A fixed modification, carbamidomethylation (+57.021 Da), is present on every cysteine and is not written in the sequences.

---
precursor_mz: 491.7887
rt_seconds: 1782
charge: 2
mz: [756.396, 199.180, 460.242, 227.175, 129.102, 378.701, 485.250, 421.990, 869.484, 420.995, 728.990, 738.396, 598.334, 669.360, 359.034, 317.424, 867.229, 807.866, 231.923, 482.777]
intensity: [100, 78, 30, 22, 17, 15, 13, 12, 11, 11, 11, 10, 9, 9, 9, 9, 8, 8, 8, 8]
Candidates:
1. LLSALNSHK, firm
Elemental formula: C43H75N13O13 | Error: +2.2 ppm | Explained intensity: 74% | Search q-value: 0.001 | Species: Homo sapiens | Order not fixed by the main ion series: N6-K9
Peak labels:
m/z 756.396: y7
m/z 199.180: a2
m/z 227.175: b2
m/z 129.102: y1-H2O
m/z 378.701: y7²⁺
m/z 485.250: y4
m/z 869.484: y8
m/z 738.396: y7-H2O
m/z 598.334: y5
m/z 669.360: y6
m/z 482.777: p-H2O²⁺

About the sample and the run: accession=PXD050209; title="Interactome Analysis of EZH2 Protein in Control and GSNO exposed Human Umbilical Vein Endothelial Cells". Organism of origin: Homo sapiens. Digestion enzyme: trypsin. Instrument: Orbitrap Exploris 240 (fragmentation by HCD).